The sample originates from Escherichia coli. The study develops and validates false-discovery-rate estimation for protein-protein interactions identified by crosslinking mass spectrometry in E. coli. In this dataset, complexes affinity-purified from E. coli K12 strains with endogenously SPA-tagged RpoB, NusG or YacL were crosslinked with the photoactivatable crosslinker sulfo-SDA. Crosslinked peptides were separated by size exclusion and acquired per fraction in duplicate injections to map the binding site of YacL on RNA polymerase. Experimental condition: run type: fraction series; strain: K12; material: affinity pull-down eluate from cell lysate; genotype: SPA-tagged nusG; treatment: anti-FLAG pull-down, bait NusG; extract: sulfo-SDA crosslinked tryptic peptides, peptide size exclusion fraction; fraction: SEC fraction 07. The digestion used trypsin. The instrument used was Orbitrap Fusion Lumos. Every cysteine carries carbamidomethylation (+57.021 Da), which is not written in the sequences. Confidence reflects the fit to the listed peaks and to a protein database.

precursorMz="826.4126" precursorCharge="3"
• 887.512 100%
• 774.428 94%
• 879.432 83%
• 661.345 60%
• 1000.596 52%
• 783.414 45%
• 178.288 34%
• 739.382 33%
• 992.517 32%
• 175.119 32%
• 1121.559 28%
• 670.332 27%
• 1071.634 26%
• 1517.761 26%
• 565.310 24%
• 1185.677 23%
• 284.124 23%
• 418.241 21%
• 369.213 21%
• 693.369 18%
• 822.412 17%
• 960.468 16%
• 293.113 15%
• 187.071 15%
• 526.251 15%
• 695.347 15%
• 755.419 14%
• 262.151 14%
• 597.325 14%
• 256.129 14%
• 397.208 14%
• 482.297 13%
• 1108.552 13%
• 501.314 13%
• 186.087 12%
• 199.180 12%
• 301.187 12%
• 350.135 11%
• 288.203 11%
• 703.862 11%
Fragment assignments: 175.119 (y1), 262.151 (y2), 418.241 (y4), 565.310 (y5), 693.369 (y6), 822.412 (y7), 879.432 (y8), 992.517 (y9), 1121.559 (y10), 1517.761 (y14), 187.071 (b2), 350.135 (b3), 960.468 (b9), 256.129 (PGT internal), 284.124 (EPG internal), 369.213 (PGTI internal), 397.208 (LPGE internal), 482.297 (PGTIL internal), 526.251 (PGEIE internal)
Possible sequences: {"GEYEPGTILPGEIELGEQFGVSR": "near certain"}
Theoretical neutral mass: 2476.2122 Da | Precursor mass error: +1.5 ppm | Share of listed intensity explained: 41% | Cleavages seen: 12 of 22 | Measured neutral mass: 2476.216 Da | Residues whose order the peaks leave open: G1-E2, E4-L9, P10-I13, G20-V21